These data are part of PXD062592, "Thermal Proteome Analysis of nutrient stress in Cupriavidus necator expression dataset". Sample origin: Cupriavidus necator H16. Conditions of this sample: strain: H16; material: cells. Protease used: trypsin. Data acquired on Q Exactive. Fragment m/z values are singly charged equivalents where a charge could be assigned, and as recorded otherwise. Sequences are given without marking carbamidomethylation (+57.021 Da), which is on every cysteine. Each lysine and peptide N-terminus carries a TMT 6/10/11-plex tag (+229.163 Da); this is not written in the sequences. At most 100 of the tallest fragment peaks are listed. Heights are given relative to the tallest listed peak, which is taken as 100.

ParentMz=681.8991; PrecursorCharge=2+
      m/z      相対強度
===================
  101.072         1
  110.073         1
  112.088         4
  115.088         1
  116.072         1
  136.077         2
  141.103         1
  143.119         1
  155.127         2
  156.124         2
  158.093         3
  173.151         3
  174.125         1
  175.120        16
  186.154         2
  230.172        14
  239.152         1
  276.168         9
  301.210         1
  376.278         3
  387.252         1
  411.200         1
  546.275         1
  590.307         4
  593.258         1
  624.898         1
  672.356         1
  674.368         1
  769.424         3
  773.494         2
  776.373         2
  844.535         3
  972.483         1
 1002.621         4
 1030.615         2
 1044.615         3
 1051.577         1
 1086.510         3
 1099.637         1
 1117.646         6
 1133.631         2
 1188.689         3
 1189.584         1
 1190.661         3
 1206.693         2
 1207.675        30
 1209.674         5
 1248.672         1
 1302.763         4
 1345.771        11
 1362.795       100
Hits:
* KGEAWSAR | 0.90
Elemental formula: C55[13C]8H101N15[15N]2O16
Precursor mass error: +1.1 ppm
From protein: Argininosuccinate lyase (argH, Q0K7M0)
Residues: 9-16
Species: Cupriavidus necator
Neutral mass: 1361.784 Da
Peak identities: 175.120 (y1); 590.307 (y5); 776.373 (y7); 773.494 (b3); 844.535 (b4); 1030.615 (b5); 1117.646 (b6); 1188.689 (b7); 158.093 (y1-NH3); 1099.637 (b6-H2O); 1002.621 (a5); 1362.795 (parent); 112.088 (imm(R-NH3)); 230.172 (whole tag)